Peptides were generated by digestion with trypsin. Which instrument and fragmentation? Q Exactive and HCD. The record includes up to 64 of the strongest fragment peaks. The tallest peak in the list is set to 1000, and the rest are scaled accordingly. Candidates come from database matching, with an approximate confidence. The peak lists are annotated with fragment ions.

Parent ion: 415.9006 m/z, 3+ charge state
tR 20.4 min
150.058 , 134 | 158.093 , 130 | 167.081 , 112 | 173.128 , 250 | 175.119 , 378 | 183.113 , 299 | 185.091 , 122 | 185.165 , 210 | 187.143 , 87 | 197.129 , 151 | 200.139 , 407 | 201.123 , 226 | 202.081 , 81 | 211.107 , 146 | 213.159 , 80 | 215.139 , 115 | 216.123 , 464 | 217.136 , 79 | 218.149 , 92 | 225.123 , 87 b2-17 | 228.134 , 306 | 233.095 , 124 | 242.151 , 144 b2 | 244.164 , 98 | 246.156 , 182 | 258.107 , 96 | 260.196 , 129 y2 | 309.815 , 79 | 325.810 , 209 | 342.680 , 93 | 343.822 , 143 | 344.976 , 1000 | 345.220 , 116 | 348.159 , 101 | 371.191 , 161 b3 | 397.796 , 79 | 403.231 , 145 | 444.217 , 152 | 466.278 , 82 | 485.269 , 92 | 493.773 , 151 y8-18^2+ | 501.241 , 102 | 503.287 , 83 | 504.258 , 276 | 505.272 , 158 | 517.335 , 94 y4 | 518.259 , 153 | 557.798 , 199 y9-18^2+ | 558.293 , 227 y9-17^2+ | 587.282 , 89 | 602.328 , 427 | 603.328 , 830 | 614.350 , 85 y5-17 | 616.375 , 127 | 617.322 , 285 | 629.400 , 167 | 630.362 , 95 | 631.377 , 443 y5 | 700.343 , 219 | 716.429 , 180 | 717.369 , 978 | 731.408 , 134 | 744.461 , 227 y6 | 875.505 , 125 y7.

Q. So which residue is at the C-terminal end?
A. Lysine, symbol K.

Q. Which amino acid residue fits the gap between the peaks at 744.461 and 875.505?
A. The spacing comes out at 131.044. That corresponds to methionine (M), residue mass 131.040.

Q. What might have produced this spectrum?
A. IQEMINEKLK
Confidence: 99%

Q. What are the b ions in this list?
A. b2 and b3.

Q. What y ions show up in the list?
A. y2, y4, y5, y6 and y7.

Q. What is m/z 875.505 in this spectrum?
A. Assignment for m/z 875.505: y7, i.e. the last 7 residues (MINEKLK), charge 1+.